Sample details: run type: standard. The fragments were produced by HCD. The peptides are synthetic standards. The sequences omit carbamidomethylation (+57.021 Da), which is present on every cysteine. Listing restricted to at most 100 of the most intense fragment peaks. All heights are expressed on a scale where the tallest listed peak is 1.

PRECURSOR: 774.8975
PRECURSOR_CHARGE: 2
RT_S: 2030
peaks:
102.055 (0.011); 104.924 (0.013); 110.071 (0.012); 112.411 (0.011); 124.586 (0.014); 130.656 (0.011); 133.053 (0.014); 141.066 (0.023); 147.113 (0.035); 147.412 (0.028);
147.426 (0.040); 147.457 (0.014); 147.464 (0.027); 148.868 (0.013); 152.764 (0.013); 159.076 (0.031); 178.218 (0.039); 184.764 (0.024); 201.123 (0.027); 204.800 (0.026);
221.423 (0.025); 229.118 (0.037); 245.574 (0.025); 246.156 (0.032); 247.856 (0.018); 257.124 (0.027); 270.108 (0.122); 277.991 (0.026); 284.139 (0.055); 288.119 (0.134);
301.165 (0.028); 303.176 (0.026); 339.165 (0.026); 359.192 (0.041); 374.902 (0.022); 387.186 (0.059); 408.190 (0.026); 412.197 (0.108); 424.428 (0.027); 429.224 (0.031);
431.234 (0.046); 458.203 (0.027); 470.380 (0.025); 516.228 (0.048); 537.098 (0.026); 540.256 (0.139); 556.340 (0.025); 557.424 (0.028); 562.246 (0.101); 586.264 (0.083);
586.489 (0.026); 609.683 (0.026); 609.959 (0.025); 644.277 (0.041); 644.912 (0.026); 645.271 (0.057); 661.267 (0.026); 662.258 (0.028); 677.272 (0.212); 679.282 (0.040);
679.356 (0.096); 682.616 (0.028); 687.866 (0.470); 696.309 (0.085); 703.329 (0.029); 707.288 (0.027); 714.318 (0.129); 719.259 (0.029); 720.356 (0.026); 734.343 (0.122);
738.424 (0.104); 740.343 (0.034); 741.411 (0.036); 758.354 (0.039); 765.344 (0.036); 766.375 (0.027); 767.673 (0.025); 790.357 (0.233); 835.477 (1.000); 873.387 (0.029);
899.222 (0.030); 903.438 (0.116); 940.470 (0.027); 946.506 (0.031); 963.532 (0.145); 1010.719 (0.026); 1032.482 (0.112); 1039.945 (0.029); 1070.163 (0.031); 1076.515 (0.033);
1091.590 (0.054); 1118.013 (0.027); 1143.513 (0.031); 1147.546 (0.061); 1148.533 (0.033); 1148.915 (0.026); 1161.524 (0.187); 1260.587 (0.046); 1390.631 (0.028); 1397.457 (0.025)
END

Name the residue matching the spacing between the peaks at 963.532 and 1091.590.
The spacing of 128.058 matches glutamine (Q), whose residue mass is 128.059.

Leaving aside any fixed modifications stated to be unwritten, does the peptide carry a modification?
No, none to report.

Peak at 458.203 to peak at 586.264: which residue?
Taking the difference yields 128.061, in agreement with glutamine (Q), residue mass 128.059.

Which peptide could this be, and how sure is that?
SSPWQQPPPLQQR
Confidence in the match: 99%
Close rivals: -

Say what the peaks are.
- 303.176: y2
- 412.197: PWQ internal
- 431.234: y3
- 458.203: b4
- 540.256: PWQQ internal
- 586.264: b5
- 679.356: y11-NH3²⁺
- 687.866: y11²⁺
- 696.309: b6-H2O
- 714.318: b6
- 738.424: y6
- 766.375: p-NH3²⁺
- 835.477: y7
- 946.506: y8-NH3
- 963.532: y8
- 1091.590: y9

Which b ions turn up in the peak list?
b4, b5 and b6.

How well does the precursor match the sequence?
A theoretical m/z of 774.8995 puts the error at -2.6 ppm.

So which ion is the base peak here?
The ion observed at m/z 835.477 is y7. It represents the last 7 residues (PPPLQQR), charge 1+.